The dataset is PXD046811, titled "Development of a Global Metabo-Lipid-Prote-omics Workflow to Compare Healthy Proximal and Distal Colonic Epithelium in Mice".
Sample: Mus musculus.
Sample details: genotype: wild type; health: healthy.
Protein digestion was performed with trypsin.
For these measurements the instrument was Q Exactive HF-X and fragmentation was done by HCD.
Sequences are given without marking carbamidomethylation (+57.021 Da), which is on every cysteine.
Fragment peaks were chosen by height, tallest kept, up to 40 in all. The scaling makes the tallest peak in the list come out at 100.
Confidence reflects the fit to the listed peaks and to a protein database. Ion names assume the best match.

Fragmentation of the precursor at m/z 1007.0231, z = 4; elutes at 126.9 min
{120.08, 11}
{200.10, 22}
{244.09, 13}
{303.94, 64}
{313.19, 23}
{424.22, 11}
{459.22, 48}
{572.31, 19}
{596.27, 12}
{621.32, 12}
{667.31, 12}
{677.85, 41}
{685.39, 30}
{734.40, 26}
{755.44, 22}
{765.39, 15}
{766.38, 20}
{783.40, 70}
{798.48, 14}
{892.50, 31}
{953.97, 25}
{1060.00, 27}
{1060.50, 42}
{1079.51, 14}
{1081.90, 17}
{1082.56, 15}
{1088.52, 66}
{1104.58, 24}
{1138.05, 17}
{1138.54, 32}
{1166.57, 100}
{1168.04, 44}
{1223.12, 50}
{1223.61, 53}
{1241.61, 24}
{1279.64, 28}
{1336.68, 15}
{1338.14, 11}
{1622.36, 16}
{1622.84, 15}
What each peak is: 755.44 [y6], 892.50 [y7 +H], 1104.58 [y9 +PD], 953.97 [y16^2+], 1060.00 [y18^2+ +PD], 1088.52 [y19^2+ +G], 1138.05 [y20^2+ +V], 1166.57 [y21^2+ +G], 1223.12 [y22^2+ +L], 1279.64 [y23^2+ +I], 200.10 [b2 +QA], 313.19 [b3 +L], 783.40 [b8], 1241.61 [b12], 1079.51 [y19-18^2+], 424.22 [b4-17], 596.27 [b6-17], 667.31 [b7-17], 765.39 [b8-18], 766.38 [b8-17], 1223.61 [b12-18], 1336.68 [b13-18], 244.09 [internal GDA], 459.22 [internal PVFD], 572.31 [internal PVFDL], 685.39 [internal PVFDLL], 120.08 [immonium F], 1060.50 [y18^2+ iso1]
Proposed sequence: QALQGDAVPVFDLLILGVGPDGHTCSLFPDHPLLQER [strong]
Mods: only the fixed ones
Calculated monoisotopic mass: 4024.0517 Da
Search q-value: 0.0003
Organism: Mus musculus